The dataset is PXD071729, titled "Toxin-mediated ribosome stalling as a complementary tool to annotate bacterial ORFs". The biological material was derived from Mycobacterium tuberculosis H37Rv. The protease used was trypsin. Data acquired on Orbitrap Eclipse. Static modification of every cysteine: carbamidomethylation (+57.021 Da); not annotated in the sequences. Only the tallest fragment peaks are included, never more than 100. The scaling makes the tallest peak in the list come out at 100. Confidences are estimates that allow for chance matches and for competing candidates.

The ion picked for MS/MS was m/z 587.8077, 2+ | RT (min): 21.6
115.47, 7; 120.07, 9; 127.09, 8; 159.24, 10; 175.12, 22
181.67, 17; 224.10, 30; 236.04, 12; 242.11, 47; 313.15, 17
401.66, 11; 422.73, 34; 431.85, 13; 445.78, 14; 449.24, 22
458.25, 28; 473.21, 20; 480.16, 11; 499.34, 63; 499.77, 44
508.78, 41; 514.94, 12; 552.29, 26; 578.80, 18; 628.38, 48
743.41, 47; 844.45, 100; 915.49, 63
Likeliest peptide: ASTATDEPVKR
Confidence: almost certain, 99%
Modified residues: none
Chemical formula: C48H83N15O19
Share of listed intensity explained: 78%
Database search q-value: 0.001
Taxon: Mycobacterium tuberculosis
Observed mass: 1173.601 Da
Annotation: y7 = 844.45, y4 = 499.34, y8 = 915.49, y5 = 628.38, y6 = 743.41, b3-H2O = 242.11, y9-H2O++ = 499.77, y9++ = 508.78, y7++ = 422.73, y8++ = 458.25, y10++ = 552.29, y1 = 175.12, y8-H2O++ = 449.24, prec-H2O++ = 578.80, b4-H2O = 313.15